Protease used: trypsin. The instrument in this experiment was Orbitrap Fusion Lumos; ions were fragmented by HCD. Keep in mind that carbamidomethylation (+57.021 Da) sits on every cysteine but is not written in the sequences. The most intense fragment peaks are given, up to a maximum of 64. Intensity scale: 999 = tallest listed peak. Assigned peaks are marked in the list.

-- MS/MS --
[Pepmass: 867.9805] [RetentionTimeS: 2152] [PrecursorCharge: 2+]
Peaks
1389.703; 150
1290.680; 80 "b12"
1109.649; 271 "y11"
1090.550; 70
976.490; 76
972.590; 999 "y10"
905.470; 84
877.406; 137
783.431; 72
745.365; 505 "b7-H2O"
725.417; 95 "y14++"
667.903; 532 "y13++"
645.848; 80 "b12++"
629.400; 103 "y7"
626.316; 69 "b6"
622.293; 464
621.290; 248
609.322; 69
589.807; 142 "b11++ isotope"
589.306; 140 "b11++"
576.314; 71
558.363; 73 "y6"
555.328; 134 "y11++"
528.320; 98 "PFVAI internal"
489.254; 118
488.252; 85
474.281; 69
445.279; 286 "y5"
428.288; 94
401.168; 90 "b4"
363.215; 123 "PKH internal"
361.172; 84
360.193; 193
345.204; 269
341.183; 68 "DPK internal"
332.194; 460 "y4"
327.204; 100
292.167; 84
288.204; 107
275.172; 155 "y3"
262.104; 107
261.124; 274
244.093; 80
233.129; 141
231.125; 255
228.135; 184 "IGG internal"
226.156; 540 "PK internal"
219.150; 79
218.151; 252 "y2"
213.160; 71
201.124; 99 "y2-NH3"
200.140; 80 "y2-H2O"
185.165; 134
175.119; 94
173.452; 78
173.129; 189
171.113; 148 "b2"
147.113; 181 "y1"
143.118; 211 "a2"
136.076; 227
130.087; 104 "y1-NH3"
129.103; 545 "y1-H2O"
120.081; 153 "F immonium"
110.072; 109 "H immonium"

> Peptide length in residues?
17 residues long.

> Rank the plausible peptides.
AVDDPKHPFVAIIGGAK 0.99

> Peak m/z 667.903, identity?
m/z: 667.903 | Ion: y13++ | Description: the last 13 residues (PKHPFVAIIGGAK), charge 2+

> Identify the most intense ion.
m/z 972.590 is due to y10, that is, the last 10 residues (PFVAIIGGAK), charge 1+.

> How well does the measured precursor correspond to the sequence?
Calculated m/z: 867.9805; error: 0.0 ppm.